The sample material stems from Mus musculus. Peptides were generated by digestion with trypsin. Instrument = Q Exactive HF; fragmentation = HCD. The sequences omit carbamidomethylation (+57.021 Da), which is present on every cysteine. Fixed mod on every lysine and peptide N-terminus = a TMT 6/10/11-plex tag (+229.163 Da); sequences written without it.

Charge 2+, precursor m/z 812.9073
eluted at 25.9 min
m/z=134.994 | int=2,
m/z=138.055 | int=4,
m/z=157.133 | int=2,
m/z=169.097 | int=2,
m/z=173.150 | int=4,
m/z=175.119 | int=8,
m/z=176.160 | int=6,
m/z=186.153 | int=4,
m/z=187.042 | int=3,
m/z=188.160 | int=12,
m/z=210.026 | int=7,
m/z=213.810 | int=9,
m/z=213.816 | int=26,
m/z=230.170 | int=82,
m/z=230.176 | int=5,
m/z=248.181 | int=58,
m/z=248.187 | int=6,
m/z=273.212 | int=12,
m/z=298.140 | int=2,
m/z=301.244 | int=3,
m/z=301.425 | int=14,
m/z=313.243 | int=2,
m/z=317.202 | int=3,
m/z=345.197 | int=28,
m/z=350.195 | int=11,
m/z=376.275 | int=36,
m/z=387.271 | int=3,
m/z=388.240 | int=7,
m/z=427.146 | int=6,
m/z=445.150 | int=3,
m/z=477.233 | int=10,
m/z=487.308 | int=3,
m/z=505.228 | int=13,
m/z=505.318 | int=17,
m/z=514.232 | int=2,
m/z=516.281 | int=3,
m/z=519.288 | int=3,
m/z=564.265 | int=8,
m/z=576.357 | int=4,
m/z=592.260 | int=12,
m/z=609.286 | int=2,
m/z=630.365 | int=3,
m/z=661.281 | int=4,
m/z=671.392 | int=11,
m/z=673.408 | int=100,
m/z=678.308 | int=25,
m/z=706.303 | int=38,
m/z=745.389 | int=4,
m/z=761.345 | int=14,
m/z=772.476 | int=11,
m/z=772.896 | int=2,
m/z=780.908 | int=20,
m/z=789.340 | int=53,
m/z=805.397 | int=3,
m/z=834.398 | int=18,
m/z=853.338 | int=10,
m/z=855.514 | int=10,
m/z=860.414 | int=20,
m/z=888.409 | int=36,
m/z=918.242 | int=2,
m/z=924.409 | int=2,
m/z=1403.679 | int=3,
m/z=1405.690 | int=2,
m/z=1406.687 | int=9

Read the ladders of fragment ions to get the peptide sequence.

Given a precursor m/z of 812.9073 and a charge of 2+, the neutral mass equals 1623.800 Da.

y ladder (C-terminus first), start = water + proton (19.018):
y1 376.275: +357.257 = K(+229.16)
y2 505.318: +129.043 = E
y3 576.357: +71.039 = A
y4 673.408: +97.051 = P
y5 772.476: +99.068 = V
From the last y ion to the whole peptide (MH+): 852.33 = a gap of unknown composition

For the b series, read from the N-terminus and start from a proton (1.007):
b1 345.197: +344.190 = D with the terminal +229.16
b2 505.228: +160.031 = C(+57.02)
b3 592.260: +87.032 = S
b4 706.303: +114.043 = N
b5 853.338: +147.035 = M(+15.99)

Matched to DCSNM(ox)VPAEK, 1623.800 Da calc.

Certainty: 99%
Assigned peaks:
230.170  intact tag
298.140  int. PAE
317.202  a1
345.197  b1
376.275  y1
477.233  a2
487.308  y2-H2O
505.228  b2
505.318  y2
564.265  a3
576.357  y3
592.260  b3
673.408  y4
678.308  a4
706.303  b4
772.476  y5
780.908  precursor-CH4SO 2+
789.340  b5-CH4SO
853.338  b5
855.514  y6-CH4SO
888.409  b6-CH4SO